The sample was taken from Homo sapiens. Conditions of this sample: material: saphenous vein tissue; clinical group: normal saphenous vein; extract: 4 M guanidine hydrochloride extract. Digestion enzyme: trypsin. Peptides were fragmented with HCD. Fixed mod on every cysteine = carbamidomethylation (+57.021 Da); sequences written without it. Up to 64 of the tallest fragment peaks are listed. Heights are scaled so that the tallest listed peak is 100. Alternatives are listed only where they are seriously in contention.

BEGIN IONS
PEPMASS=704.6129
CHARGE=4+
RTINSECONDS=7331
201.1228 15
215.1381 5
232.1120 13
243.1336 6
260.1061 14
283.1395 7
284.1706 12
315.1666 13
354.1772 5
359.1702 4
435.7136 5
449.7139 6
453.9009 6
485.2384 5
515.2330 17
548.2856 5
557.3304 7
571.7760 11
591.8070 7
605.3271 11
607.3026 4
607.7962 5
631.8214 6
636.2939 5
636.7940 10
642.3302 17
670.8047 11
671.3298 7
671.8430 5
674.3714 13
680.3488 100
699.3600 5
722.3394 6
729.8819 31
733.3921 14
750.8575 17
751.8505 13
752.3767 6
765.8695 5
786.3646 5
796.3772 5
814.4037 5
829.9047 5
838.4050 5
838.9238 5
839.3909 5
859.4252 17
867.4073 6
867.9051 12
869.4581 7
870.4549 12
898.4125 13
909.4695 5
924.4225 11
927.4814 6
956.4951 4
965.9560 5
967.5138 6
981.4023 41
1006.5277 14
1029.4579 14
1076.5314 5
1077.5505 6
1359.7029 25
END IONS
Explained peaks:
* 284.17 = y2 +HK
* 869.46 = y7
* 1006.53 = y8 +H
* 1077.55 = y9 +A
* 631.82 = y11^2 +GQ
* 1359.70 = y12 +P
* 680.35 = y12^2
* 453.90 = y12^3
* 729.88 = y13^2 +V
* 859.43 = y15^2 +CV
* 671.84 = y12-NH3^2
* 839.39 = b8-H2O
* 315.17 = a3
* 283.14 = internal PGQ
* 354.18 = internal PGQA
Top candidate: [Carbamyl]-VAEGQTLDLKCVVPGQAHAQVTWHK, strong
PTMs: carbamylation on the N-terminus; Calculated mass: 2814.4235 Da; Precursor error: -0.4 ppm; Matched intensity: 37%; Backbone bonds with an ion: 8 of 24; Neutral mass: 2814.422 Da